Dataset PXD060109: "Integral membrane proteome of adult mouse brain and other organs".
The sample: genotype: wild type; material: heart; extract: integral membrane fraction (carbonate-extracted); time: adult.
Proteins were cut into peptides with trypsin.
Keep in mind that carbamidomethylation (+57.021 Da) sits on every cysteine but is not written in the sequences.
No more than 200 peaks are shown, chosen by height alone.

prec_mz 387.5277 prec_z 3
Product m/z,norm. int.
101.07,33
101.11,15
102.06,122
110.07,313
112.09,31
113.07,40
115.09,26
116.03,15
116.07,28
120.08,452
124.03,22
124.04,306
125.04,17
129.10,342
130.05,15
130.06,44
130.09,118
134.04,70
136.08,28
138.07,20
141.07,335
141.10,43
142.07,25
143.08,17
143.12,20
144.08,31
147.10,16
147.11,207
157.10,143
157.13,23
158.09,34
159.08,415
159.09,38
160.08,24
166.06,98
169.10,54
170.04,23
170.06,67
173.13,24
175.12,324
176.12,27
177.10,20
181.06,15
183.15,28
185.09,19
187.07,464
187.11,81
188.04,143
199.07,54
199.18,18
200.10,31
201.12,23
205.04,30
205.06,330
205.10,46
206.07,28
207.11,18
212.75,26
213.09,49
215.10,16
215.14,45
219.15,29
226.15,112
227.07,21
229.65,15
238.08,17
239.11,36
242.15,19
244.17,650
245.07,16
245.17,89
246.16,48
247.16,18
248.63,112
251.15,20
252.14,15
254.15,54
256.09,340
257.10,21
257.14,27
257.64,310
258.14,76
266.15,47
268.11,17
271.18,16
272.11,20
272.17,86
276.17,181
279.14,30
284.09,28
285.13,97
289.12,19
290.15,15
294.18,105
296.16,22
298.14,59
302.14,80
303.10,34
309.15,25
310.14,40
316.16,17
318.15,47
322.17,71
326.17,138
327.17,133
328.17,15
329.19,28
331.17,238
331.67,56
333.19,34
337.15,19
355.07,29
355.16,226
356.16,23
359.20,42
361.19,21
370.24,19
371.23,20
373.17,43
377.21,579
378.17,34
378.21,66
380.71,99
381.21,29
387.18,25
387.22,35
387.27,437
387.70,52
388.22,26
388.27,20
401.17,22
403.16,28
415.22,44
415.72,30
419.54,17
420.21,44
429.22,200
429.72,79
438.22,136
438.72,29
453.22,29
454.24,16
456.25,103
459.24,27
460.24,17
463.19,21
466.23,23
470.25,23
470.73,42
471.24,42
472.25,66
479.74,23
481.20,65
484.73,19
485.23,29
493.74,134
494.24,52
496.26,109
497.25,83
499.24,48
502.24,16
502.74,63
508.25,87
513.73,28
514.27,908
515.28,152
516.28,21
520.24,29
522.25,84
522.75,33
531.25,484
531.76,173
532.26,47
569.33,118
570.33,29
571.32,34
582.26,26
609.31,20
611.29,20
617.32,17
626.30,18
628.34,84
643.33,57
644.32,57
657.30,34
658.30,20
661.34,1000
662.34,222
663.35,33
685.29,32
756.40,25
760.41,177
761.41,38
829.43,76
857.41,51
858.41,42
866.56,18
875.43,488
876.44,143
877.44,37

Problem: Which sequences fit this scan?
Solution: VGES[Formyl]VFHTTR
Confidence in the match: 90%
Other candidates: n/a

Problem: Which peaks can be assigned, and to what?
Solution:
175.12	y1
276.17	y2
377.21	y3
514.27	y4
257.64	y4++
661.34	y5
331.17	y5++
760.41	y6
380.71	y6++
875.43	y7
438.22	y7++
502.74	y8++
531.25	y9++
157.10	b2
401.17	b4
493.74	b9++
158.09	y1-NH3
496.26	y4-H2O
497.25	y4-NH3
248.63	y4-H2O++
643.33	y5-H2O
644.32	y5-NH3
322.17	y5-H2O++
429.22	y7-H2O++
522.25	y9-H2O++
129.10	a2
373.17	a4
159.08	internal GE-CO
187.07	internal GE
187.11	internal S[Formyl]V-CO
215.10	internal S[Formyl]V
227.07	internal ES[Formyl]-H2O
239.11	internal HT
245.07	internal ES[Formyl]
257.14	internal FH-CO
285.13	internal FH
102.06	E immonium
110.07	H immonium
112.09	R-NH3 immonium
120.08	F immonium
160.08	internal GE-CO 13C
176.12	y1 13C
258.14	y4++ 13C
331.67	y5++ 13C
378.21	y3 13C
381.21	y6++ 13C
429.72	y7-H2O++ 13C
438.72	y7++ 13C
494.24	b9++ 13C
515.28	y4 13C
516.28	y4 13C2
522.75	y9-H2O++ 13C
531.76	y9++ 13C
532.26	y9++ 13C2
662.34	y5 13C
663.35	y5 13C2
761.41	y6 13C
876.44	y7 13C
877.44	y7 13C2

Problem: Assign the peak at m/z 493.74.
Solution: At m/z 493.74: b9++, corresponding to the first 9 residues (VGESVFHTT), charge 2+.